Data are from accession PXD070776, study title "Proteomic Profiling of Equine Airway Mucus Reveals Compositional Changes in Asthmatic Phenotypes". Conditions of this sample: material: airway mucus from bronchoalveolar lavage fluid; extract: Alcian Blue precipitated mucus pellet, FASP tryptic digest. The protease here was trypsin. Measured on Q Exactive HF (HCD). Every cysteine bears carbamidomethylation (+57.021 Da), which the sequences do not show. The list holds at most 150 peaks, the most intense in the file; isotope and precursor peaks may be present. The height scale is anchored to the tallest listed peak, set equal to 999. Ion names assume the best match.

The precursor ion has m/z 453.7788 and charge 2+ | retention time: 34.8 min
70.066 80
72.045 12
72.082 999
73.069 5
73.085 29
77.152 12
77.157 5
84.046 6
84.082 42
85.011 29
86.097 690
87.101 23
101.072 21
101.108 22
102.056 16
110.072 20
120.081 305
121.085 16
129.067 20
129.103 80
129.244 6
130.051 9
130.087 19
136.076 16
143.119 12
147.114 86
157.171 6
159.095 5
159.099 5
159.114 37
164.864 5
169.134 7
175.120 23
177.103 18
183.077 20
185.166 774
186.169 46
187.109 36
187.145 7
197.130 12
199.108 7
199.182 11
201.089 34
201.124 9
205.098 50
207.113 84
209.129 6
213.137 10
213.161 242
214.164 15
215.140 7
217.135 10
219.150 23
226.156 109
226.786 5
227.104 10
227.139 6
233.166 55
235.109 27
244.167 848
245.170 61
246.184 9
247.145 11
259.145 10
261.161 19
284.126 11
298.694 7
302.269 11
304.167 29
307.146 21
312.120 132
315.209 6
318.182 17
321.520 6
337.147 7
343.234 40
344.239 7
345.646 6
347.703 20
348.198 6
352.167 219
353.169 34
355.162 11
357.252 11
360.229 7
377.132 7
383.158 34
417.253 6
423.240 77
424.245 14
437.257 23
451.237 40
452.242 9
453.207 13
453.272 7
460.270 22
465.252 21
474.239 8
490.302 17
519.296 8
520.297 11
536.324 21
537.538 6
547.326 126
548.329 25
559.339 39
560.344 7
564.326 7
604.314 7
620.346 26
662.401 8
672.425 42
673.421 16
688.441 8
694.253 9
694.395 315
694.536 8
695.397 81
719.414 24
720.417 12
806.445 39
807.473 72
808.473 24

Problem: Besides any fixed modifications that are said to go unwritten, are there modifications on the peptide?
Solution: No.

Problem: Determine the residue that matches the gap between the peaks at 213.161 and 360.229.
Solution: The difference is 147.068, which corresponds to phenylalanine (F), residue mass 147.068.

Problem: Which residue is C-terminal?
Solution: Residue: lysine (K).

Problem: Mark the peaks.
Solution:
- 147.114: y1 +K
- 244.167: y2 +P
- 343.234: y3 +V
- 490.302: y4 +F
- 547.326: y5 +G
- 694.395: y6 +F
- 347.703: y6^2
- 807.473: y7 +L
- 213.161: b2 +VL
- 360.229: b3 +F
- 417.253: b4 +G
- 564.326: b5 +F
- 129.103: y1-H2O
- 130.087: y1-NH3
- 226.156: y2-H2O
- 227.139: y2-NH3
- 185.166: a2
- 536.324: a5
- 169.134: VP-CO internal
- 177.103: FG-CO internal
- 197.130: VP internal
- 205.098: FG internal
- 219.150: FV-CO internal
- 233.166: LF-CO internal
- 247.145: FV internal
- 261.161: LF internal
- 304.167: GFV internal
- 318.182: LFG internal
- 352.167: FGF internal
- 451.237: FGFV internal
- 465.252: LFGF internal
- 70.066: immonium P
- 72.082: immonium V
- 84.082: immonium K-NH3
- 86.097: immonium L/I
- 101.108: immonium K
- 120.081: immonium F
- 73.085: immonium V isotope
- 87.101: immonium L/I isotope
- 121.085: immonium F isotope
- 186.169: a2 isotope
- 214.164: b2 isotope
- 245.170: y2 isotope
- 344.239: y3 isotope
- 353.169: FGF internal isotope
- 452.242: FGFV internal isotope
- 548.329: y5 isotope
- 695.397: y6 isotope
- 808.473: y7 isotope

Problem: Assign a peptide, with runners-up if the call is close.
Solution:
- VLFGFVPK [0.99]

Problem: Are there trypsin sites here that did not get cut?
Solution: None present.

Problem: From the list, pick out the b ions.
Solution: b2, b3, b4 and b5.

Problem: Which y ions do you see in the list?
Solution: y1, y2, y3, y4, y5, y6 and y7.